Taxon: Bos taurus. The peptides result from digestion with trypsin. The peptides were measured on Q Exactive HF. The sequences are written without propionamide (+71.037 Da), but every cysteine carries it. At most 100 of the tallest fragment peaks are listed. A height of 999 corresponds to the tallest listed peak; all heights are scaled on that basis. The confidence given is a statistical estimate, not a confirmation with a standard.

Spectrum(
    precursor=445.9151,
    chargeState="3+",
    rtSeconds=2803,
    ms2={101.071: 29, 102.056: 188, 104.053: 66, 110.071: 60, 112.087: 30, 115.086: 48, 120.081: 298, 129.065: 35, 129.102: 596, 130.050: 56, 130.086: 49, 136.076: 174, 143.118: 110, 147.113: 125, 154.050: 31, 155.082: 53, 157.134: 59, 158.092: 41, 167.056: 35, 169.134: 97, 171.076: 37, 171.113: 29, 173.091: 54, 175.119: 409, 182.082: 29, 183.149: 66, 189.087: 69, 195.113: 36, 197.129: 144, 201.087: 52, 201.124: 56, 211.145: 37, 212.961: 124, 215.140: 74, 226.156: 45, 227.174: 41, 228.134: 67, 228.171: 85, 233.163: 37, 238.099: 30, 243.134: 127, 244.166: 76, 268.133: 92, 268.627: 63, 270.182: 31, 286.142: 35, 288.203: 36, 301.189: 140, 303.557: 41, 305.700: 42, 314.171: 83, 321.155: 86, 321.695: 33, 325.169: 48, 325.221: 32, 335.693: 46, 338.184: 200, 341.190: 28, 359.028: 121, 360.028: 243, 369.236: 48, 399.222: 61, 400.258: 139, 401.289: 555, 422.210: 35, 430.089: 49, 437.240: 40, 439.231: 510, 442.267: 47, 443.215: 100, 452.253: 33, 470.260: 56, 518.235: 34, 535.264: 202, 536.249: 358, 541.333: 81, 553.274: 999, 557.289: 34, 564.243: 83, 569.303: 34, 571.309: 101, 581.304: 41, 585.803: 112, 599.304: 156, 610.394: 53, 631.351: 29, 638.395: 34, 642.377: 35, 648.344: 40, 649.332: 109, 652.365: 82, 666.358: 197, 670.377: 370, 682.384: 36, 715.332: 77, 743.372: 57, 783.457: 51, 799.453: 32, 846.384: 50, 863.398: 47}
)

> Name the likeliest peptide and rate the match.
VKLEAEINTYR
Confidence in the match: high

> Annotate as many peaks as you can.
102.056 (immonium E), 112.087 (immonium R-NH3), 136.076 (immonium Y), 158.092 (y1-NH3), 173.091 (internal EA-CO), 175.119 (y1), 201.087 (internal EA), 211.145 (b2-NH3), 215.140 (internal LE-CO), 228.134 (internal IN), 228.171 (b2), 243.134 (internal LE), 268.133 (y4-H2O++), 268.627 (y4-NH3++), 314.171 (internal LEA), 321.155 (y2-NH3), 325.169 (y5-NH3++), 335.693 (b6++), 338.184 (y2), 439.231 (y3), 442.267 (internal KLEA), 443.215 (internal LEAE), 535.264 (y4-H2O), 536.249 (y4-NH3), 541.333 (b5), 553.274 (y4), 648.344 (y5-H2O), 649.332 (y5-NH3), 652.365 (b6-H2O), 666.358 (y5), 670.377 (b6), 783.457 (b7)

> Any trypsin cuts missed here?
Cleavage was missed after K2, for a total of 1.